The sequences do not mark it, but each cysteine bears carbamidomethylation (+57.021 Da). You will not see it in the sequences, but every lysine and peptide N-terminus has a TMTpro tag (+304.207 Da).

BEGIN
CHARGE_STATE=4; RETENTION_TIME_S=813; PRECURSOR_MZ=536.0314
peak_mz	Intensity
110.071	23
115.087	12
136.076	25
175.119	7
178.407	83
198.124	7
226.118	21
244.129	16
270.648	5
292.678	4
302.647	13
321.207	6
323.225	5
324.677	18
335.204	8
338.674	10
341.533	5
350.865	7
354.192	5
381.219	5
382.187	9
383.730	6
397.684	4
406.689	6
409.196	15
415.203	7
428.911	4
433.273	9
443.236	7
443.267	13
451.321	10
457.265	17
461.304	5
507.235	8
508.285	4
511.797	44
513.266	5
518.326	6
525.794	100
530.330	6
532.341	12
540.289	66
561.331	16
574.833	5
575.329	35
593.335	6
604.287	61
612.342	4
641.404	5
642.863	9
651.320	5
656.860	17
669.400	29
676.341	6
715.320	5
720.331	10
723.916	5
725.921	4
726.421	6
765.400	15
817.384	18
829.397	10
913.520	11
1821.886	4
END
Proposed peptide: QVHPFHVYPQPGM(+15.99)QR
Estimated confidence: 99%
Next best: none
Mods: oxidation on M13
Molecular formula: C91[13C]7H146N26[15N]2O24S
Precursor mass error: +0.2 ppm
Explained intensity: 59%
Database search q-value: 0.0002
Taxon: Homo sapiens
Measured neutral mass: 2140.096 Da
Order taken from the database: P9-Q10, G12-Q14
Assigned peaks:
* 110.071 = imm. H
* 136.076 = imm. Y
* 175.119 = y1
* 198.124 = int PQ-CO
* 226.118 = int PQ
* 270.648 = y5-CH4SO++
* 302.647 = y5++
* 335.204 = b3++
* 350.865 = b6+++
* 382.187 = int HPF
* 383.730 = b4++
* 406.689 = y7-NH3++
* 415.203 = y7++
* 433.273 = b1
* 443.236 = y4-CH4SO
* 457.265 = b5++
* 507.235 = y4
* 525.794 = b6++
* 532.341 = b2
* 540.289 = y5-CH4SO
* 575.329 = b7++
* 604.287 = y5
* 641.404 = a3
* 656.860 = b8++
* 669.400 = b3
* 715.320 = y6-NH3
* 765.400 = y7-CH4SO
* 829.397 = y7
* 913.520 = b5

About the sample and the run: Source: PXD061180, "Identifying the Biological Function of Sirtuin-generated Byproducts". The origin of the sample is Homo sapiens. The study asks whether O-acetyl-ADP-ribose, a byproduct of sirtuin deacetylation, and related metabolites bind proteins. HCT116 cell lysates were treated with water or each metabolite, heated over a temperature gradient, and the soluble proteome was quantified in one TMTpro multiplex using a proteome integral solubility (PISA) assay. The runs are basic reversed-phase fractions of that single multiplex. Sample conditions: strain: HCT116; material: cell lysate; extract: soluble fraction after 48-58 °C heat gradient; multiplexed treatments: water control, O-acetyl-ADP-ribose, ADP-ribose, nicotinamide, NAD, AMP (1 mM each). The proteins had been digested by trypsin. Acquisition details: instrument Orbitrap Fusion Lumos, fragmentation HCD.